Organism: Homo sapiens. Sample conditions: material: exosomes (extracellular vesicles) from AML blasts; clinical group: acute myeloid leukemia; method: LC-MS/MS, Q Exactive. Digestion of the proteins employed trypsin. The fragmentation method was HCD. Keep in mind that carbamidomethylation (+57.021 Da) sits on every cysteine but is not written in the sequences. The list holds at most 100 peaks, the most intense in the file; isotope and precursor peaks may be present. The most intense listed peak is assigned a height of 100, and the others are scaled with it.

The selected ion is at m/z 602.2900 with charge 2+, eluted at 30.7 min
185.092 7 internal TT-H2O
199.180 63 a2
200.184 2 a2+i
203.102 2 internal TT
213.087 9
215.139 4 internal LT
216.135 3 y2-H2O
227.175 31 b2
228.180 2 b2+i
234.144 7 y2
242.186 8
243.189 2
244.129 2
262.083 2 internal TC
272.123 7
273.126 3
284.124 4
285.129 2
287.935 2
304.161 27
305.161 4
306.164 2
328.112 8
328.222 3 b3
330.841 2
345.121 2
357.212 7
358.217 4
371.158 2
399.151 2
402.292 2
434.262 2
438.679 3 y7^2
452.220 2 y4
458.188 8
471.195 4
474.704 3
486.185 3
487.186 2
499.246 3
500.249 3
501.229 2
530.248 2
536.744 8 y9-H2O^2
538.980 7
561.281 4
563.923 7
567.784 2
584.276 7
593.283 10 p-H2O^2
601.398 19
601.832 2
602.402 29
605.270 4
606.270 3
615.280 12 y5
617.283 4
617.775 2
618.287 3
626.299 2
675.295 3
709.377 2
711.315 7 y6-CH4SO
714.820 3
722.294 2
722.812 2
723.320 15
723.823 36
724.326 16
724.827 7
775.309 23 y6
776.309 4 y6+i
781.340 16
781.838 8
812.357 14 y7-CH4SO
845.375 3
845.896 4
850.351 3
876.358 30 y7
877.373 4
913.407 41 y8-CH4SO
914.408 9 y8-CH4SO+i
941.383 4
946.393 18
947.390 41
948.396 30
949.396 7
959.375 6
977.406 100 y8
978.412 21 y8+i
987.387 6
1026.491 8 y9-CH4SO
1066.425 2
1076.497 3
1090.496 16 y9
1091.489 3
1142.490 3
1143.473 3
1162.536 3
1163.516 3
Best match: ILTTCYM[Oxidation]ASK
Certainty: 99%
Not ruled out: none close
Mass error: -1.7 ppm; Matched intensity: 47%; Backbone bonds with an ion: 7 of 9; From protein: Glutamine-dependent NAD(+) synthetase (NADSYN1, Q6IA69); Location: 412-421; Protein's organism: Homo sapiens; Order not shown by the fragments: M7-A8, S9-K10